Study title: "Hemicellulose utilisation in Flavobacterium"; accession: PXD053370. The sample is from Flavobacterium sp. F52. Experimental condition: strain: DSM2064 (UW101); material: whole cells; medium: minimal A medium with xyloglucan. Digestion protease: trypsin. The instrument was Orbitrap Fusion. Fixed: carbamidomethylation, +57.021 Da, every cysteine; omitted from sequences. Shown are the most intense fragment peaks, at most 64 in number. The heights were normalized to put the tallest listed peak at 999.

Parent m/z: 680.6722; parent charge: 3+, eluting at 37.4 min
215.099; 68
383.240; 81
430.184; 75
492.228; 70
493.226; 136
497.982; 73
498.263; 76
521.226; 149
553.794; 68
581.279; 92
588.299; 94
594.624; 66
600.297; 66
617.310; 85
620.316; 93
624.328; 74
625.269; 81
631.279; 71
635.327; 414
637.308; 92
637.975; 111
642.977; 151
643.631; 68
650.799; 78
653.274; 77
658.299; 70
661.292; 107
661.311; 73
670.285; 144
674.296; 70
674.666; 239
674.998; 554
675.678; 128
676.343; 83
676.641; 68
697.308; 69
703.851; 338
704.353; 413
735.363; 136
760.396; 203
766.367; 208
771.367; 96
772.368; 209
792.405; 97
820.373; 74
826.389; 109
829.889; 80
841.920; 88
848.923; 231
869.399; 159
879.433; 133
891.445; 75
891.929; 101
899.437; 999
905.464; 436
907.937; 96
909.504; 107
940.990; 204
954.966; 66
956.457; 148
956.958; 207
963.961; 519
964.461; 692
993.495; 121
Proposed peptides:
* IEDYIHYLNLMHDVHK | 99%
Elemental formula: C93H138N24O26S
Monoisotopic mass: 2038.9935 Da
Order taken from the database: V14-K16
Explained peaks: 383.240 is y3, 493.226 is a4, 498.263 is y4, 521.226 is b4, 553.794 is y9^2, 581.279 is b9^2, 617.310 is y5-H2O, 635.327 is y5, 642.977 is y15^3, 674.666 is precursor-H2O^3, 674.998 is precursor-NH3^3, 703.851 is y11^2, 704.353 is y11^2+i, 760.396 is y12^2, 766.367 is y6, 771.367 is b6, 820.373 is b13-H2O^2, 841.920 is y13^2, 899.437 is y14^2, 954.966 is y15-H2O^2, 963.961 is y15^2, 964.461 is y15^2+i, 993.495 is y8